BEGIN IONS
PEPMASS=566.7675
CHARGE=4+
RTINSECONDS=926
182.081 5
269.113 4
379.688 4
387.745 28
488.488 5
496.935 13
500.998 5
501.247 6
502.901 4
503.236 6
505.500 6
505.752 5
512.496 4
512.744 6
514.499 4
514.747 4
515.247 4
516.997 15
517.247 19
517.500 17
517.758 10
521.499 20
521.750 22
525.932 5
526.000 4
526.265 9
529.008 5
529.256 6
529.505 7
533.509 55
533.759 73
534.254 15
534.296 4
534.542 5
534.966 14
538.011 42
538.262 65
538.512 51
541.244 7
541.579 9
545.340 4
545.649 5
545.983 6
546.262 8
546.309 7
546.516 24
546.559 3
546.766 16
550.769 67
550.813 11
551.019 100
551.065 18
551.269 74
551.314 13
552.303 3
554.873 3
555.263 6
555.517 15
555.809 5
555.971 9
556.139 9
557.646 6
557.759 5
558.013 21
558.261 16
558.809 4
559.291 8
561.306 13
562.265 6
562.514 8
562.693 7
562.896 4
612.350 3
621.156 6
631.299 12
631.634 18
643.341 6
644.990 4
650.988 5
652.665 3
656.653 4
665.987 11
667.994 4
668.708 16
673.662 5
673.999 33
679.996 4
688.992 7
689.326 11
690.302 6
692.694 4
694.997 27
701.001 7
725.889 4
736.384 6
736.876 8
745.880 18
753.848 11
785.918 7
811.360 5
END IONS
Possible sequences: {"DEKAAKDKERYQKEM(ox)ESY": "90%"}
Modifications: oxidation on M15
Elemental formula: C95H150N26O36S
Precursor mass error: -0.8 ppm
Intensity explained: 43%
Cleavages seen: 8 of 17
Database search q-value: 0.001
Source protein: Uncharacterized protein (CHLRE_06g261450v5, A8HXE1)
Organism: Chlamydomonas reinhardtii
Measured neutral mass: 2263.041 Da
Order not shown by the fragments: K8-E16
What each peak is:
m/z 182.081: y1
m/z 269.113: y2
m/z 379.688: b7++
m/z 502.901: y11+++
m/z 503.236: y11+++ iso1
m/z 505.752: y16++++
m/z 515.247: b5
m/z 538.011: y17++++
m/z 538.262: y17++++ iso1
m/z 538.512: y17++++ iso2
m/z 541.244: y12+++
m/z 541.579: y12+++ iso1
m/z 550.769: precursor-CH4SO++++
m/z 551.019: precursor-CH4SO++++ iso1
m/z 551.269: precursor-CH4SO++++ iso2
m/z 562.265: precursor-H2O++++
m/z 562.514: precursor-NH3++++
m/z 631.299: y15+++
m/z 631.634: y15+++ iso1
m/z 643.341: b6
m/z 665.987: b16+++
m/z 673.999: y16+++
m/z 694.997: b17+++
m/z 753.848: y11++
m/z 811.360: y12++

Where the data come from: Sample from Chlamydomonas reinhardtii. Co-fractionation and crosslinking mass spectrometry to discover conserved protein complexes in Chlamydomonas reinhardtii. A native cell extract was separated by size exclusion chromatography. Each fraction was crosslinked with DSSO and digested with trypsin or chymotrypsin, and each digest was run twice. Protease for the digest: chymotrypsin. Fragmentation was carried out by CID, with Orbitrap Fusion Lumos as the instrument.